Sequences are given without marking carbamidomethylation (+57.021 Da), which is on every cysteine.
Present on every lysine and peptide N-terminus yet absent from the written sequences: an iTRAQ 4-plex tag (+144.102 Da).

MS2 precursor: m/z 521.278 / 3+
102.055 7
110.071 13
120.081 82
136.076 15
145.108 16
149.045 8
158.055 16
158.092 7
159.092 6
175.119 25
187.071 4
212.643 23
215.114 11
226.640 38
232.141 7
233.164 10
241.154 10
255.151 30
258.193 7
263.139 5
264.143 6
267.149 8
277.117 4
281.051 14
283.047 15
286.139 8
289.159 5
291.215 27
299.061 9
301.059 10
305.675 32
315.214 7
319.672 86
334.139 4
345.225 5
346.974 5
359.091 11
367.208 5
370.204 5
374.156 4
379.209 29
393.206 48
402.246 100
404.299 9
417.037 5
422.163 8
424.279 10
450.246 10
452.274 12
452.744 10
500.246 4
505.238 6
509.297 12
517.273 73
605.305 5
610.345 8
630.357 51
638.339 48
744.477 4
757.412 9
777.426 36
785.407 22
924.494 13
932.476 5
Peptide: VAHGEFFIDGLGR - firm
Modified residues: only the fixed ones; Chemical formula: C69[13C]3H108N19[15N]O19; Share of listed intensity explained: 70%; Backbone bonds with an ion: 11 of 12; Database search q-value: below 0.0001; From protein: Beta-1,4 N-acetylgalactosaminyltransferase 2 (B4galnt2, Q09199); Species: Mus musculus; Precursor neutral mass: 1560.812 Da
Marked peaks:
m/z 175.119: y1
m/z 232.141: y2
m/z 345.225: y3
m/z 402.246: y4
m/z 517.273: y5
m/z 630.357: y6
m/z 777.426: y7
m/z 924.494: y8
m/z 315.214: b2
m/z 452.274: b3
m/z 226.640: b3(2+)
m/z 509.297: b4
m/z 255.151: b4(2+)
m/z 638.339: b5
m/z 319.672: b5(2+)
m/z 785.407: b6
m/z 393.206: b6(2+)
m/z 932.476: b7
m/z 158.092: y1-17
m/z 215.114: y2-17
m/z 500.246: y5-17
m/z 424.279: a3
m/z 610.345: a5
m/z 757.412: a6
m/z 187.071: internal GE
m/z 277.117: internal EF
m/z 286.139: internal IDG
m/z 334.139: internal GEF
m/z 102.055: immonium E
m/z 110.071: immonium H
m/z 120.081: immonium F
m/z 145.108: whole tag

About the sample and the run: The sample comes from Mus musculus. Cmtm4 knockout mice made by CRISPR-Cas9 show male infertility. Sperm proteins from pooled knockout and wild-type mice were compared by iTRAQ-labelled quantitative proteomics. Sample details: material: sperm; itraq mix: Cmtm4 knockout and wild type. Digest: trypsin. The measurements were made on Q Exactive.